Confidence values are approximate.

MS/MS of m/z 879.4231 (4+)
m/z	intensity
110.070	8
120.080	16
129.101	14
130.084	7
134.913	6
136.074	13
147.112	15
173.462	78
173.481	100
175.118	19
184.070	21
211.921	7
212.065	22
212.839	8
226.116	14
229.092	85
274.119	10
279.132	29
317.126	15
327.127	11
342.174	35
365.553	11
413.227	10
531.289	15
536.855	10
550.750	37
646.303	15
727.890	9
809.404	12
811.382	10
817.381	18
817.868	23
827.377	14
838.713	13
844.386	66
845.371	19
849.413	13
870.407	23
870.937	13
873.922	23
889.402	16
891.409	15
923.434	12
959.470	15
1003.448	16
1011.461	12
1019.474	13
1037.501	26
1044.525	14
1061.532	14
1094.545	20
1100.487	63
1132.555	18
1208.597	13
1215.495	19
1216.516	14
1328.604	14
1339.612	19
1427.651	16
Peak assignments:
mz,ion
175.118,y1+ +R
531.289,y4+ +EVQ
646.303,y5+ +D
889.402,y7+ +DQ
1003.448,y8+ +N
1100.487,y9+ +P
550.750,y9++
1215.495,y10+ +D
1328.604,y11+ +L
1427.651,y12+ +V
229.092,b2+ +NN
342.174,b3+ +I
1044.525,b20++
212.065,b2-NH3+
327.127,internal-DPN
110.070,immonium H
120.080,immonium F
Best hit: NNITGPIAGHVGDGNFHC[+57.0215]LIVLDPNDQDEVQR - 90%
Modified residues: carbamidomethylation on C18 | Monoisotopic mass: 3513.6695 Da | Mass error: -1.8 ppm | Matched intensity: 34% | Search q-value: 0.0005 | Order not shown by the fragments: T4-I20, D26-Q27, E29-Q31

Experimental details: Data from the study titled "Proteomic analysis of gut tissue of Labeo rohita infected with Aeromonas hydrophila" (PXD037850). In terms of species, the sample is from Labeo rohita. Conditions of this sample: material: intestine tissue; treatment: vehicle (PBS injection); time: 48 hours post infection. The digesting enzyme was trypsin. For these measurements the instrument was Orbitrap Fusion and fragmentation was done by HCD.